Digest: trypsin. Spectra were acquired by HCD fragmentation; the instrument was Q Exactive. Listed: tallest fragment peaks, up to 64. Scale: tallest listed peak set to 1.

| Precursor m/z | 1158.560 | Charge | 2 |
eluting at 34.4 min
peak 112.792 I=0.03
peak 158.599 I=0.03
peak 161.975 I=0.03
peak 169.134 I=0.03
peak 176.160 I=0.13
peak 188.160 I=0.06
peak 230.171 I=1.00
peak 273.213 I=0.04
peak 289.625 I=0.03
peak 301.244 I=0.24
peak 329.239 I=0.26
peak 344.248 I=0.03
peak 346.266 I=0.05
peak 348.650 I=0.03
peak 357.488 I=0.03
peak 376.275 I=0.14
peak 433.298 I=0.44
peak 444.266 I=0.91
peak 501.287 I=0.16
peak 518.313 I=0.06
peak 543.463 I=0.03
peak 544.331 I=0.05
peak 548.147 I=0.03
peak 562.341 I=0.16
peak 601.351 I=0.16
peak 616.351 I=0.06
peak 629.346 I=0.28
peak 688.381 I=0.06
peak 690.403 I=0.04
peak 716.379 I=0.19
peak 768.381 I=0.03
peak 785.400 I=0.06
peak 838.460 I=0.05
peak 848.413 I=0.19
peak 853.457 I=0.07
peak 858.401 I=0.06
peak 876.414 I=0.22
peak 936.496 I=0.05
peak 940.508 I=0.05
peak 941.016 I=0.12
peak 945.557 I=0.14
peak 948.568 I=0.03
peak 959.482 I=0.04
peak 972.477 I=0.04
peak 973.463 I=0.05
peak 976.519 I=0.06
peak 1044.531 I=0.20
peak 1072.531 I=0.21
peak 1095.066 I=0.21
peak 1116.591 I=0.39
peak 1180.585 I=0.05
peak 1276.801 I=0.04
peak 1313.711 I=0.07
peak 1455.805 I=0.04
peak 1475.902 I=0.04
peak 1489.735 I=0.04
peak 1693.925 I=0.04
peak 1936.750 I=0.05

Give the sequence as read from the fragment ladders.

Precursor m/z 1158.560, charge 2+, neutral mass 2315.105 Da.

y series (read from the C-terminus; start 19.018, water plus a proton):
y1 376.275: +357.257 = K(+229.16)
y2 433.298: +57.023 = G
y3 562.341: +129.043 = E
y4 690.403: +128.062 = Q
y5 853.457: +163.054 = Y
What remains between the final y ion and the whole peptide (MH+)? 1462.66 = a gap that this step does not resolve

b series, N-terminal end first, starting from the mass of a proton (1.007):
b1 329.239: +328.232 = V with the terminal +229.16
b2 444.266: +115.027 = D
b3 501.287: +57.021 = G
b4 629.346: +128.059 = Q
b5 716.379: +87.033 = S
b6 876.414: +160.035 = C(+57.02)
b7 973.463: +97.049 = P
b8 1072.531: +99.068 = V

Between the cleavages of b 1072.531 and y 853.457, by the precursor mass: 391.13 = a gap that this step does not resolve

From these steps alone: [+229.1629]-VDGQSC[+57.0215]PV[gap 391.13]YQEGK[+229.1629].

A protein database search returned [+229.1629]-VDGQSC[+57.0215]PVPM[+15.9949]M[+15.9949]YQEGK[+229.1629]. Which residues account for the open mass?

- PM[+15.9949]M[+15.9949]: calculated 391.124, observed 391.13
The whole peptide comes to 2315.100 Da, against 2315.105 measured.

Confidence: 99%
What each peak is: whole tag 230.171; a1 301.244; b1 329.239; y1 376.275; y2 433.298; b2 444.266; b3 501.287; y3-H2O 544.331; y3 562.341; a4 601.351; b4 629.346; a5 688.381; y4 690.403; b5 716.379; a6 848.413; y5 853.457; b6-H2O 858.401; b6 876.414; y6-CH4SO 936.496; b7 973.463; a8 1044.531; b8 1072.531; y8-CH4SO 1180.585